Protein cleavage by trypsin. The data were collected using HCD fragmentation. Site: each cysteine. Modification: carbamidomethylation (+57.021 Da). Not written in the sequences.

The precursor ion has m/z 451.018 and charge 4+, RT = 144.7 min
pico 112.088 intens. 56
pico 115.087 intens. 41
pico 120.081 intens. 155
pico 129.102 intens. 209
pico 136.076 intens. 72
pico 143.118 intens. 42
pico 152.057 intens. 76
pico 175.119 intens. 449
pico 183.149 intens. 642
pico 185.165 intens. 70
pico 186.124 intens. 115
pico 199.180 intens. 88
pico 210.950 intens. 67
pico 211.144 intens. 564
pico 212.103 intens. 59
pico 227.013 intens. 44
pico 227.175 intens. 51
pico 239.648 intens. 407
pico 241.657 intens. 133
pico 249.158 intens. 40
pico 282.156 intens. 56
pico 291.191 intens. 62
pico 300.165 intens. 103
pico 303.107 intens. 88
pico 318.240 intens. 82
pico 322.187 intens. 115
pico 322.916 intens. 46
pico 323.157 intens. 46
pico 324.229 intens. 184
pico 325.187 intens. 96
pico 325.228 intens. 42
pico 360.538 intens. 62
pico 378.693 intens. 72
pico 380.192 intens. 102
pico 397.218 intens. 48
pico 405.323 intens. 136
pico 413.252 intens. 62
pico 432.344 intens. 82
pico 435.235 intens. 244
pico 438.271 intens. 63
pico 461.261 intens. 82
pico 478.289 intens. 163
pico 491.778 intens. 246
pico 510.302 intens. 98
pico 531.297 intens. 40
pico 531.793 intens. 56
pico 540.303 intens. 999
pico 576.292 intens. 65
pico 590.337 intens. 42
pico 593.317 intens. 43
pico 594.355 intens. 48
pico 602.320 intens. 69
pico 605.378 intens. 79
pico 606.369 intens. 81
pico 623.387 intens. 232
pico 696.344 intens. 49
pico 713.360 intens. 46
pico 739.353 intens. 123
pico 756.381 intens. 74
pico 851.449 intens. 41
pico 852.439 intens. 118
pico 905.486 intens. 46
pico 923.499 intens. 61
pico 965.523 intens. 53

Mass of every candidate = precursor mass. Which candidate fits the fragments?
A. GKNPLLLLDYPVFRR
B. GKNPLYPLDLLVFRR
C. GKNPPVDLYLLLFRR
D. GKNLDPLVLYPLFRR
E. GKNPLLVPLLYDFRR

Which one? E, GKNPLLVPLLYDFRR.

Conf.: 99%
Marked peaks:
175.119 → y1
478.289 → y3
239.648 → y3++
593.317 → y4
756.381 → y5
378.693 → y5++
435.235 → y6++
491.778 → y7++
540.303 → y8++
360.538 → y8+++
186.124 → b2
300.165 → b3
397.218 → b4
510.302 → b5
623.387 → b6
461.261 → y3-NH3
576.292 → y4-NH3
739.353 → y5-NH3
851.449 → y6-H2O
852.439 → y6-NH3
965.523 → y7-NH3
531.297 → y8-H2O++
531.793 → y8-NH3++
282.156 → b3-H2O
380.192 → b4-NH3
605.378 → b6-H2O
183.149 → internal PL-CO
199.180 → internal LL-CO
211.144 → internal PL
212.103 → internal NP
227.175 → internal LL
324.229 → internal PLL
325.187 → internal NPL
438.271 → internal NPLL
602.320 → internal PLLYD
112.088 → Imm-R-NH3
120.081 → Imm-F
136.076 → Imm-Y